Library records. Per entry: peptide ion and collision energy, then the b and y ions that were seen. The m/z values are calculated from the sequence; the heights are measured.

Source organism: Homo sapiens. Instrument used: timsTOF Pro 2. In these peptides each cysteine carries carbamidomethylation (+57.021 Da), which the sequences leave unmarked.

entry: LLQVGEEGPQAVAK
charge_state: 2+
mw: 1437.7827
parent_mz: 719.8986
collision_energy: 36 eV
mzs: [355.234, 454.302, 670.388, 799.431, 923.483, 928.473, 985.495, 1051.542, 1084.563, 1122.579, 1212.622, 1292.684]
intensities: [100, 44, 26, 49, 36, 55, 56, 30, 16, 21, 31, 26]
label: ["b3", "b4", "y7", "y8", "b9", "y9", "y10", "b10", "y11", "b11", "y12", "b13"]

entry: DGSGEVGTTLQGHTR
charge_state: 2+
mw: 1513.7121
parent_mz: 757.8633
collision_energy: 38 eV
mzs: [260.088, 276.167, 317.109, 413.226, 446.152, 470.247, 545.220, 598.306, 602.242, 703.289, 711.390, 804.337, 812.437, 913.485, 917.421, 970.506, 1069.575, 1198.617, 1239.560, 1342.671]
intensities: [53, 99, 14, 69, 100, 87, 33, 60, 98, 36, 95, 100, 88, 30, 51, 95, 90, 80, 75, 43]
label: ["b3", "y2", "b4", "y3", "b5", "y4", "b6", "y5", "b7", "b8", "y6", "b9", "y7", "y8", "b10", "y9", "y10", "y11", "b13", "y13"]

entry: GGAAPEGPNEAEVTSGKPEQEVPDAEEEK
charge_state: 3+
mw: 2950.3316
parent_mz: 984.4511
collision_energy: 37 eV
mzs: [186.087, 257.124, 354.177, 483.220, 540.241, 605.278, 700.315, 720.305, 817.357, 951.417, 1000.968, 1067.998, 1080.459, 1173.527, 1179.528, 1206.556, 1235.067, 1280.575, 1299.588, 1348.115, 1424.629]
intensities: [65, 60, 38, 30, 28, 100, 54, 30, 33, 52, 63, 44, 31, 23, 28, 44, 43, 13, 34, 35, 13]
label: ["b3", "b4", "b5", "b6", "b7", "y5", "y12²⁺", "y6", "y7", "b11", "y18²⁺", "b22²⁺", "b12", "y10", "b13", "y22²⁺", "y23²⁺", "b14", "y24²⁺", "y25²⁺", "b16"]

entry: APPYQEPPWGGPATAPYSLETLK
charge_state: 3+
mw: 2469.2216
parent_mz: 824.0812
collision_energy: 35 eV
mzs: [429.213, 475.763, 490.287, 557.272, 645.851, 674.361, 686.314, 783.367, 853.467, 950.519, 1021.556, 1066.499, 1123.521, 1180.542, 1193.641, 1290.694]
intensities: [70, 61, 37, 63, 62, 29, 59, 100, 20, 84, 59, 57, 64, 24, 51, 55]
label: ["b4", "y8²⁺", "y4", "b5", "y12²⁺", "y13²⁺", "b6", "b7", "y7", "y8", "y9", "b9", "b10", "b11", "y11", "y12"]

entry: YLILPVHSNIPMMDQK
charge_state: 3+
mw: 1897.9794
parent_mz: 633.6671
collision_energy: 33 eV
mzs: [275.171, 277.155, 390.198, 390.239, 521.239, 600.779, 650.313, 652.279, 698.839, 699.444, 749.332, 755.381, 755.401, 811.923, 812.915, 862.416, 868.465, 976.459, 1063.491, 1150.662, 1200.550, 1299.618]
intensities: [76, 44, 32, 25, 31, 60, 66, 40, 77, 47, 72, 72, 63, 100, 82, 22, 33, 22, 53, 15, 16, 13]
label: ["y2", "b2", "y3", "b3", "y4", "y10²⁺", "y11²⁺", "y5", "y12²⁺", "b6", "y6", "y13²⁺", "b13²⁺", "y14²⁺", "b14²⁺", "y7", "y15²⁺", "y8", "y9", "b10", "y10", "y11"]

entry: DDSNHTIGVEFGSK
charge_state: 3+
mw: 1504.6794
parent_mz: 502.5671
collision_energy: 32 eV
mzs: [291.166, 438.235, 567.277, 569.195, 638.320, 670.243, 723.367, 840.348, 937.499]
intensities: [47, 100, 84, 62, 52, 47, 51, 46, 43]
label: ["y3", "y4", "y5", "b5", "y12²⁺", "b6", "y7", "b8", "y9"]

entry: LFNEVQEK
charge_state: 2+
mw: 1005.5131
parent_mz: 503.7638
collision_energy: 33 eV
mzs: [276.155, 404.214, 503.282, 632.325, 746.368, 893.436]
intensities: [100, 41, 21, 47, 82, 75]
label: ["y2", "y3", "y4", "y5", "y6", "y7"]

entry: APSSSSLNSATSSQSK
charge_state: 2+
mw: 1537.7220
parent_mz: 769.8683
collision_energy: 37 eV
mzs: [430.193, 536.267, 630.309, 708.352, 744.352, 795.384, 831.384, 909.427, 1003.469, 1022.511, 1109.543, 1177.533, 1196.575, 1283.607, 1305.592, 1370.639]
intensities: [55, 44, 35, 51, 47, 77, 100, 69, 23, 81, 27, 31, 55, 40, 49, 45]
label: ["b5", "y5", "b7", "y7", "b8", "y8", "b9", "y9", "b11", "y10", "y11", "b13", "y12", "y13", "b14", "y14"]